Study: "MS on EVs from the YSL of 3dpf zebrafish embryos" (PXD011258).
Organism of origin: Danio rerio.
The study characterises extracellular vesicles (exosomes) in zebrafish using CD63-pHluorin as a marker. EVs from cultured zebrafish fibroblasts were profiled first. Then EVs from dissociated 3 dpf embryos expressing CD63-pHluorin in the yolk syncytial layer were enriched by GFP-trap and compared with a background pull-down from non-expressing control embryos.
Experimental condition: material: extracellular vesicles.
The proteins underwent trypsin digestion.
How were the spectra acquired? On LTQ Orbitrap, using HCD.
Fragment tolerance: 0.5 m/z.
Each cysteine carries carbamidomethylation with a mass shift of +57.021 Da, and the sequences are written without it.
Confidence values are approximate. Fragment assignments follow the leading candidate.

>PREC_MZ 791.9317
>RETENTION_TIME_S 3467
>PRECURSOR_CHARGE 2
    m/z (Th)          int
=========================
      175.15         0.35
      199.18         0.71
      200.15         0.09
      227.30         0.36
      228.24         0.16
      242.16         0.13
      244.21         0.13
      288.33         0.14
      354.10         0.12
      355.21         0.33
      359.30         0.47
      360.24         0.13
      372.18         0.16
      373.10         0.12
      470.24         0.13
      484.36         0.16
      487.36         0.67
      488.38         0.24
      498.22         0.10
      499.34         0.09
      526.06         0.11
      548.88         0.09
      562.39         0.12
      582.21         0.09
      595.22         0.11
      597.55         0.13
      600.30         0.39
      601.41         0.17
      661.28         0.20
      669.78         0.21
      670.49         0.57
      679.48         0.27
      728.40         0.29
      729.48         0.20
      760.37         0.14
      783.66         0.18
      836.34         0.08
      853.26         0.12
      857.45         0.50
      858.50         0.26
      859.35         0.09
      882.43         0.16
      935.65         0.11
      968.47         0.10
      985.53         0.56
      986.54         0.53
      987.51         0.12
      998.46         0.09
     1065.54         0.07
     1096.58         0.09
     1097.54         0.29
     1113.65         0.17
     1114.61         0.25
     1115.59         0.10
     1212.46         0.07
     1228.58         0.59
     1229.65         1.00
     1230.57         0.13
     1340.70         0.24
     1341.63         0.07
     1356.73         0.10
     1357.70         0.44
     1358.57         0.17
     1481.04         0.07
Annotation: 175.15 y1, 288.33 y2, 359.30 y3, 487.36 y4, 600.30 y5, 728.40 y6, 857.45 y7, 985.53 y8, 1113.65 y9, 1228.58 y10, 1356.73 y11, 227.30 b2, 355.21 b3, 470.24 b4, 1096.58 b9, 968.47 y8-NH3, 484.36 y8-H2O(2+), 199.18 a2, 360.24 y3 13C, 488.38 y4 13C, 601.41 y5 13C, 858.50 y7 13C
Call: LIQDQQEQIQALR (99%)
Modified residues: none; Formula: C67H115N21O23; Monoisotopic mass: 1581.8475 Da; Mass error: +0.9 ppm; Matched intensity: 47%; Bonds covered: 11 of 12; Source protein: DNA repair protein RAD50 (rad50, A0A8N7UW22); Location: 852-864; Taxon: Danio rerio; Order not shown by the fragments: none